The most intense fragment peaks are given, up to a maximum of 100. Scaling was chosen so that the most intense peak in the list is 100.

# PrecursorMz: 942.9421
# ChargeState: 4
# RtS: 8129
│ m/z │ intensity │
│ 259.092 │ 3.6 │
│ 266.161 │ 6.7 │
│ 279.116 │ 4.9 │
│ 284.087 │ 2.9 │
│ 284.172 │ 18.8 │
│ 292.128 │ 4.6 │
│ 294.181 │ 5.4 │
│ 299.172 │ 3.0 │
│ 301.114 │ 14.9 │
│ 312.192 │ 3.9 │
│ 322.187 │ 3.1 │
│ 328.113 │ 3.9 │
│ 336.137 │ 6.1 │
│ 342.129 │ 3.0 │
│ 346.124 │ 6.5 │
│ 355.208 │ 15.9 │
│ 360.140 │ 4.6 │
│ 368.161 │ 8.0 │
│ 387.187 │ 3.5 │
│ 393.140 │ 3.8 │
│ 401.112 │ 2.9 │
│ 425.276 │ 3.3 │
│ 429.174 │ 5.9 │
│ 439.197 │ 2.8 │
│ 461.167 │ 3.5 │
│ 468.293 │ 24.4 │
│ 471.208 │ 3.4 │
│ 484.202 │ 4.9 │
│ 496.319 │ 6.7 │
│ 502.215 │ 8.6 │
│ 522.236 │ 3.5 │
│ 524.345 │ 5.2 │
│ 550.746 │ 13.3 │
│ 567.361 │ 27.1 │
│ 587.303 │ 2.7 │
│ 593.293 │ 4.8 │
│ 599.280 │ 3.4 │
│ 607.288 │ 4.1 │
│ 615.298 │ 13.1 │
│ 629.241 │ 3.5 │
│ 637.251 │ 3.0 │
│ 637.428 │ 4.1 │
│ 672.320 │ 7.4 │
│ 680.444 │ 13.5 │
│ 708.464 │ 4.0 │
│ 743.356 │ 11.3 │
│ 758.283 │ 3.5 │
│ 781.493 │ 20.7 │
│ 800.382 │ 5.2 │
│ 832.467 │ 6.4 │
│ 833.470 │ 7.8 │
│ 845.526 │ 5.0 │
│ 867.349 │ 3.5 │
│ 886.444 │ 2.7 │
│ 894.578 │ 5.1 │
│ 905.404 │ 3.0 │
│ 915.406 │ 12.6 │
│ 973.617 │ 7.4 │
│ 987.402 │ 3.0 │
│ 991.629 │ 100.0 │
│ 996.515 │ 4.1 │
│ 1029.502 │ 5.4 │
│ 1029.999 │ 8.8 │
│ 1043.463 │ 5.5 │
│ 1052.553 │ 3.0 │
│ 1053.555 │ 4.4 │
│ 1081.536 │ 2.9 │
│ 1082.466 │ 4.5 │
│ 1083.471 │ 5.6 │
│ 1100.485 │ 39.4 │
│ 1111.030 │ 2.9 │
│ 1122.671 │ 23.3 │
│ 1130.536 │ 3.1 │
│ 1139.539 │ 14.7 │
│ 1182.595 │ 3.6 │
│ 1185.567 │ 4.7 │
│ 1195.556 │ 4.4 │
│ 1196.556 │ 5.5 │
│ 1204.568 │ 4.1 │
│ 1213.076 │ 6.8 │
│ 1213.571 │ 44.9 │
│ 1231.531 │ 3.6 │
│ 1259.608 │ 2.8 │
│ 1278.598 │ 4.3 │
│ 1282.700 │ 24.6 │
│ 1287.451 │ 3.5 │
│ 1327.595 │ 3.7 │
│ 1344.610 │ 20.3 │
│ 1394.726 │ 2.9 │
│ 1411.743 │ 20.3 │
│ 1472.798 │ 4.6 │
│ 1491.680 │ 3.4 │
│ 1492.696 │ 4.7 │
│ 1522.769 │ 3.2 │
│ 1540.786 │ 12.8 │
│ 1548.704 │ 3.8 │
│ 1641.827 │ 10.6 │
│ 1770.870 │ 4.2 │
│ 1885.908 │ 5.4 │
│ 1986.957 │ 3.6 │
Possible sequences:
- KEEDIGAGDQGLMFGYATDETEEC[+57.0215]MPLTIVLAHK (0.99)
Modifications: carbamidomethylation on C24; Molecular formula: C162H254N40O57S3; Calculated monoisotopic mass: 3767.7369 Da; Bond coverage: 30 of 33; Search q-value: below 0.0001; Protein: S-adenosylmethionine synthase (mat1a, A0A8C4D966); Protein positions: 119-152; Taxon: Dicentrarchus labrax
Identified fragments: 259.09 is internal EE | 266.16 is y_2-H2O+ | 279.12 is internal MF | 284.17 is y_2+ | 292.13 is internal GYA | 294.18 is internal PLT-H2O | 299.17 is internal QGL | 301.11 is internal GDQ | 312.19 is internal PLT | 322.19 is internal LAH | 328.11 is internal TDE-H2O | 336.14 is internal MFG | 342.13 is internal ETE-H2O | 346.12 is internal TDE | 355.21 is y_3+ | 360.14 is internal ETE | 368.16 is internal FGY | 387.19 is b_3+ | 425.28 is internal PLTI | 439.20 is internal FGYA | 468.29 is y_4+ | 484.20 is b_4-H2O+ | 496.32 is y_9++ | 502.22 is b_4+ | 522.24 is b_10++ | 524.35 is internal PLTIV | 550.75 is b_11++ | 567.36 is y_5+ | 587.30 is a_5+ | 607.29 is b_12++ | 615.30 is b_5+ | 637.43 is internal PLTIVL | 672.32 is b_6+ | 680.44 is y_6+ | 743.36 is b_7+ | 781.49 is y_7+ | 800.38 is b_8+ | 894.58 is y_8+ | 915.41 is b_9+ | 973.62 is y_9-H2O+ | 991.63 is y_9+ | 1029.50 is y_18++ | 1030.00 is y_18++ isotope | 1043.46 is b_10+ | 1082.47 is b_11-H2O+ | 1083.47 is b_11-H2O+ isotope | 1100.49 is b_11+ | 1111.03 is y_19++ | 1122.67 is y_10+ | 1130.54 is y_20-H2O++ | 1139.54 is y_20++ | 1185.57 is a_12+ | 1195.56 is b_12-H2O+ | 1196.56 is b_12-H2O+ isotope | 1204.57 is y_21-NH3++ | 1213.08 is y_21++ | 1213.57 is b_12+ | 1278.60 is y_22++ | 1282.70 is y_11+ | 1327.60 is b_13-NH3+ | 1344.61 is b_13+ | 1394.73 is y_12-NH3+ | 1411.74 is y_12+ | 1491.68 is b_14+ | 1492.70 is b_14+ isotope | 1522.77 is y_13-H2O+ | 1540.79 is y_13+ | 1548.70 is b_15+ | 1641.83 is y_14+ | 1770.87 is y_15+ | 1885.91 is y_16+ | 1986.96 is y_17+

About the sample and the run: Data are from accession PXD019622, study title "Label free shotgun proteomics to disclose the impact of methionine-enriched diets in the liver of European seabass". Derived from Dicentrarchus labrax. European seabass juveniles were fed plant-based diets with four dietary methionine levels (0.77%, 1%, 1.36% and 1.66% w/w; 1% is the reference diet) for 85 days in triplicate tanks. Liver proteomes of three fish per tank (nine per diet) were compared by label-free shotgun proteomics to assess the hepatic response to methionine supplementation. Experimental condition: material: liver; time: 85 days of feeding. The digest was prepared with trypsin. The spectra were recorded on Q Exactive.